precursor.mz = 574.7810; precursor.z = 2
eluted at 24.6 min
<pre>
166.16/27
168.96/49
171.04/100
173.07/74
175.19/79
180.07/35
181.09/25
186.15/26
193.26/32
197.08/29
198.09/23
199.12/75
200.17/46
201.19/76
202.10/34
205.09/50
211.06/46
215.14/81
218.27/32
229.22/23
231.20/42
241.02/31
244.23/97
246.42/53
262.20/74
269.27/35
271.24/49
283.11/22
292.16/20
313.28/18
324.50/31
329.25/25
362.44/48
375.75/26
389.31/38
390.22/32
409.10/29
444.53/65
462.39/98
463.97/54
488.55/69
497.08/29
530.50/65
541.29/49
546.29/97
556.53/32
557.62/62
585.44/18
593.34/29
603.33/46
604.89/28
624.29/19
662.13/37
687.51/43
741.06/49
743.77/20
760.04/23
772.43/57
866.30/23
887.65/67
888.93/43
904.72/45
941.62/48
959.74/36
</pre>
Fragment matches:
| m/z | ion |
|---|---|
| 175.19 | y1+ |
| 389.31 | y3+ |
| 488.55 | y4+ |
| 603.33 | y5+ |
| 887.65 | y7+ |
| 444.53 | y7++ |
| 262.20 | b2+ |
| 409.10 | b3+ |
| 546.29 | b4+ |
| 585.44 | y5-H2O+ |
Peptide call: M[+15.9949]NFHDVITR
Certainty: 95%
Also possible: none found
Molecular formula: C49H77N15O15S
Calculated monoisotopic mass: 1147.5444 Da
Protein's organism: Mus musculus

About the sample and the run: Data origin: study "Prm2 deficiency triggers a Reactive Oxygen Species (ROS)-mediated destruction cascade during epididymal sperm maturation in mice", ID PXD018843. The specimen is from Mus musculus. Protease used: trypsin. Acquisition: CID on LTQ Orbitrap Elite. The fragment scans are low resolution (about ±0.5 m/z).